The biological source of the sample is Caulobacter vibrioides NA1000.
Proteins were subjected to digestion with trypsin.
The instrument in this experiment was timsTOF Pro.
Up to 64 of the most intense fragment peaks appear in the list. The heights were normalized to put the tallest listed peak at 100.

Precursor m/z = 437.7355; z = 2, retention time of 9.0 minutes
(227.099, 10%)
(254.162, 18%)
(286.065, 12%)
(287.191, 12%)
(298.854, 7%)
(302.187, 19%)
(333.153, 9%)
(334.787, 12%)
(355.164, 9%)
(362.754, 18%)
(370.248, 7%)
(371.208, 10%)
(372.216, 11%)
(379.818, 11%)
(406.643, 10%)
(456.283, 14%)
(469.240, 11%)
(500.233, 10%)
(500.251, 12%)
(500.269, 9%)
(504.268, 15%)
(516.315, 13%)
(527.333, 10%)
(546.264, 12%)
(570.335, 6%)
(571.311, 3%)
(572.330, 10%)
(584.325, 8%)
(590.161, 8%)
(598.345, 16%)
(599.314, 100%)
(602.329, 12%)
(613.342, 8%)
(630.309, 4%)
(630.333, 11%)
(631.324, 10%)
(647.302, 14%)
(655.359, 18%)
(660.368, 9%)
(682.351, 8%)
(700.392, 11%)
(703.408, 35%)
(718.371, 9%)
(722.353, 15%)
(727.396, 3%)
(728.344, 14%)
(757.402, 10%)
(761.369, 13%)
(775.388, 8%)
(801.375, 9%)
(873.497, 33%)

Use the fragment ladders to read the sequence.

The precursor ion (m/z 437.7355, charge 2+) has a neutral mass of 873.456 Da.

y ions: C-terminus first, starting mass water plus a proton (19.018):
y? 504.268: +485.250 = a stretch of undetermined residues
y? 660.368: +156.100 = R
y? 775.388: +115.020 = D
From the last y ion to the intact peptide (MH+): 99.08 = V

b series from the N-terminal end, starting value H+ (1.007):
b? 371.208: +370.201 = a stretch of undetermined residues
b? 599.314: +228.106 = a gap (could be D + L/I, or E + V, or M + P, in either order)
b? 728.344: +129.030 = E
How far from the last b ion to MH+ minus water? 128.11 = K

Together the steps give VDR<gap 228.106>EK, with each open stretch written as its mass.

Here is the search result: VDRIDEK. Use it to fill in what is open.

228.106 Da is ID, whose residues add up to 228.111.
Total: 873.456 Da calculated, 873.456 Da from the precursor.

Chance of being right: 0.95
Assigned peaks: y4+ (504.268), y5+ (660.368), y6+ (775.388), b3+ (371.208), b5+ (599.314), b6+ (728.344)